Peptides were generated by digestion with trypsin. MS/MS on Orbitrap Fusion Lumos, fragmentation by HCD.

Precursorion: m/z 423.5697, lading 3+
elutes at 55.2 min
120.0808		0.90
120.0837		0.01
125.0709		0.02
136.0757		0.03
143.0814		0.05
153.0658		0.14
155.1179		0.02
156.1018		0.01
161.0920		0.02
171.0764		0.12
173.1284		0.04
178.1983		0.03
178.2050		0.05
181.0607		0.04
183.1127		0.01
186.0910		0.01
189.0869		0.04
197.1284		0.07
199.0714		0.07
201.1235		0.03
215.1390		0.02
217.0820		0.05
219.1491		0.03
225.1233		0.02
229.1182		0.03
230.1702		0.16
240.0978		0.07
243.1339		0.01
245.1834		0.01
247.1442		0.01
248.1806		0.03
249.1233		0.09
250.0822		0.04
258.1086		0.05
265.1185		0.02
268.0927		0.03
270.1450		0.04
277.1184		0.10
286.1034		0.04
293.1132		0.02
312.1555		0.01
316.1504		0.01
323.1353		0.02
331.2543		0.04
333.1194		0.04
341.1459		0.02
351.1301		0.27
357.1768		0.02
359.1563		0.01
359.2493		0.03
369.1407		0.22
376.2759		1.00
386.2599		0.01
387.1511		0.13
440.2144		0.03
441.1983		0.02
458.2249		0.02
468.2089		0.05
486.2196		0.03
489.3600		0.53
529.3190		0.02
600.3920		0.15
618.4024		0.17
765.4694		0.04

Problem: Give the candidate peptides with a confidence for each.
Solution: ESSTVFELK[TMT6plex]
Est. probability: 99%

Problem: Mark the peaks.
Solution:
376.28,y1
489.36,y2
245.18,y2 2+
618.40,y3
765.47,y4
217.08,b2
359.25,y1-NH3
600.39,y3-H2O
199.07,b2-H2O
286.10,b3-H2O
387.15,b4-H2O
486.22,b5-H2O
189.09,a2
173.13,int(TV-CO)
183.11,int(TV-H2O)
201.12,int(TV)
215.14,int(EL-CO)
219.15,int(VF-CO)
225.12,int(EL-H2O)
243.13,int(EL)
247.14,int(VF)
249.12,int(FE-CO)
277.12,int(FE)
120.08,imm. F
230.17,intact tag

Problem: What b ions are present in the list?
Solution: b2.

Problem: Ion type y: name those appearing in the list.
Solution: y1, y2, y3 and y4.